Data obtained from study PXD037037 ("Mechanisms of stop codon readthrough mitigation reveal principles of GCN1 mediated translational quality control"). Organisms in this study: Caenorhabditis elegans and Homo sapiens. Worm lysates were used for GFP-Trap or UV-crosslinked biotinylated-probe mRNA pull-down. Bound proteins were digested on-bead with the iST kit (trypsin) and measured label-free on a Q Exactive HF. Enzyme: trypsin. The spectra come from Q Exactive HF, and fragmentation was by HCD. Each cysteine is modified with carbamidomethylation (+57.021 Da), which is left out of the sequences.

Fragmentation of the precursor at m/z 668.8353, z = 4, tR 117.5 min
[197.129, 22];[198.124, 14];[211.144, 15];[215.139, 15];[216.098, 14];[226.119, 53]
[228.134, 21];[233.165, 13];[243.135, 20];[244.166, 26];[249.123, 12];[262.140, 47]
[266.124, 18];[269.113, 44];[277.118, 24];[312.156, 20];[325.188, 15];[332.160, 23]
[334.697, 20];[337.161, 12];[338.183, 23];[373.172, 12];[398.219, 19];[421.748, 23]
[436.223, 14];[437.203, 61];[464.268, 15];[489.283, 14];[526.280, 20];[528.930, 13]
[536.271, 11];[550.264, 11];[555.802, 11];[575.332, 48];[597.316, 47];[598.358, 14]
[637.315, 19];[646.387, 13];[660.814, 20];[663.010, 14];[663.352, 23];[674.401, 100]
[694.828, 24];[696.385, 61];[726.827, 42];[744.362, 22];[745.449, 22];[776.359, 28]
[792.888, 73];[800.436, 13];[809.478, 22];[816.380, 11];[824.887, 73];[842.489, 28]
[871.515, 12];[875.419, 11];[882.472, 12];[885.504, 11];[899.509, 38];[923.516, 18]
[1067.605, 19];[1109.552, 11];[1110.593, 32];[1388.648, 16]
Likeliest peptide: FLHQAVLNTPVDTEIRM[Oxidation]NWEDK
P(correct): 0.90
Mods: oxidation on M17 | Theoretical neutral mass: 2671.3064 Da | Mass error: +2.1 ppm | Intensity explained: 38% | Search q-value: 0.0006 | Taxon: Caenorhabditis elegans | Precursor neutral mass: 2671.312 Da
Annotated peaks: a2 (233.165) | y2 (262.140) | internal-PVD (312.156) | internal-HQA (337.161) | y3-H2O (373.172) | b3 (398.219) | b4 (526.280) | y13^3 (550.264) | b5 (597.316) | y11-CH4SO^2 (694.828) | b6 (696.385) | y11^2 (726.827) | y12-CH4SO^2 (744.362) | y12^2 (776.359) | y13-CH4SO^2 (792.888) | b7 (809.478) | y13-NH3^2 (816.380) | y13^2 (824.887) | y14^2 (875.419) | b8 (923.516) | y11-CH4SO (1388.648)